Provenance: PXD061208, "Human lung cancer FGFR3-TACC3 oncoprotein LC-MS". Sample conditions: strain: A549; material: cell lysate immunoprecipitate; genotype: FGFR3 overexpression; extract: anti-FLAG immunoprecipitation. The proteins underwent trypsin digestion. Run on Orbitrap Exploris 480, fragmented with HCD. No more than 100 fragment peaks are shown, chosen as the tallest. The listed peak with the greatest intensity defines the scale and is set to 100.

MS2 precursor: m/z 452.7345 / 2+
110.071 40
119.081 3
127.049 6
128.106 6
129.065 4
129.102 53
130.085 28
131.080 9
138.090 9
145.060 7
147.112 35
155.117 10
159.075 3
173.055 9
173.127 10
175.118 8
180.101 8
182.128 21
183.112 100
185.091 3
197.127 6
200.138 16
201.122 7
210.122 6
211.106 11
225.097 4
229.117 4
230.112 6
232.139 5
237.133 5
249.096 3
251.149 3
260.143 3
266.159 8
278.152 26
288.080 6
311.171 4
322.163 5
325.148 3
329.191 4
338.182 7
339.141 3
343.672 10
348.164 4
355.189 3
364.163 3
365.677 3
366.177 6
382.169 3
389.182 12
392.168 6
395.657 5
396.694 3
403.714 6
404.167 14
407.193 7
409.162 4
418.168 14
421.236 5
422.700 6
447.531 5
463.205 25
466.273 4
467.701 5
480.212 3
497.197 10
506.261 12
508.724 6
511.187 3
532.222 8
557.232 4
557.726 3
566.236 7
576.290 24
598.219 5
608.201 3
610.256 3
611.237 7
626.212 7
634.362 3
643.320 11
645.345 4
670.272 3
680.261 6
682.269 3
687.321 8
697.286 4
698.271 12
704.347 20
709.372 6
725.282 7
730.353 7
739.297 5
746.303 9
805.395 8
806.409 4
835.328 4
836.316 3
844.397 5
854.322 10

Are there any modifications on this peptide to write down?
Yes, report carbamidomethylation on C6.

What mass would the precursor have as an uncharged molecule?
Evaluating 2 × (m/z − 1.00728) gives 903.454 Da.

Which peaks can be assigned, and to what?
175.118 is y1+, 232.139 is y2+, 392.168 is y3+, 463.205 is y4+, 576.290 is y5+, 704.347 is y6+, 805.395 is y7+, 201.122 is b2+, 730.353 is b7+, 687.321 is y6-NH3+, 183.112 is b2-H2O+, 311.171 is b3-H2O+, 173.127 is a2+

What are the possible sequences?
VTQIAC[Carbamidomethyl]GR
Est. probability: 99%
Lower-ranked matches: -
Probably mixed in: QVDGDNSHVEMK [z=3] - 147.112 is y1+, 278.152 is y2+, 407.193 is y3+, 506.261 is y4+, 643.320 is y5+, 844.397 is y7+